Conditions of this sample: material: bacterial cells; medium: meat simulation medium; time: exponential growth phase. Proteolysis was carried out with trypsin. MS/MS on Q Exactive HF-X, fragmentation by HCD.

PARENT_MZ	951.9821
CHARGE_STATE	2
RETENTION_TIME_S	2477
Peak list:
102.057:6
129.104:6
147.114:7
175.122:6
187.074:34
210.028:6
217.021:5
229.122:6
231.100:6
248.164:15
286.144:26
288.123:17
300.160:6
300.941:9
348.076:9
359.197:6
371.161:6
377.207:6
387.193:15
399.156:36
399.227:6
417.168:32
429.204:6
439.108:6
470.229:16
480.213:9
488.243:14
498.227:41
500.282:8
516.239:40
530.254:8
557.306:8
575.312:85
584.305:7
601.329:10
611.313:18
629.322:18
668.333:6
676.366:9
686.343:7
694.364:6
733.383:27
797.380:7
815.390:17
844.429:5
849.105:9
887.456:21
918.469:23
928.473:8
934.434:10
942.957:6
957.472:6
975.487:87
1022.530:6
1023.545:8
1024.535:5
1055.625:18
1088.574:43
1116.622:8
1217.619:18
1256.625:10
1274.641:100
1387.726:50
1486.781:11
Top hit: ETGEVIGEIGGQGTPTETK (high)
Mods: none | Formula: C79H131N21O33 | Precursor mass error: +14.6 ppm | Share of listed intensity explained: 84% | Stretches of unproven order: G11-Q12, P15-T16
Interpreted peaks:
147.114 y1
248.164 y2
377.207 y3
575.312 y5
676.366 y6
733.383 y7
918.469 y9
975.487 y10
488.243 y10(2+)
1088.574 y11
1217.619 y12
1274.641 y13
1387.726 y14
694.364 y14(2+)
1486.781 y15
887.456 y18(2+)
231.100 b2
288.123 b3
417.168 b4
516.239 b5
629.322 b6
686.343 b7
815.390 b8
928.473 b9
129.104 y1-18
359.197 y3-18
557.306 y5-18
957.472 y10-18
1256.625 y13-18
399.156 b4-18
498.227 b5-18
611.313 b6-18
668.333 b7-18
797.380 b8-18
102.057 a1
601.329 a6
187.074 int GE
229.122 int EV
286.144 int GEV
300.160 int IGE
387.193 int TGEV
399.227 int GEVI
429.204 int TPTE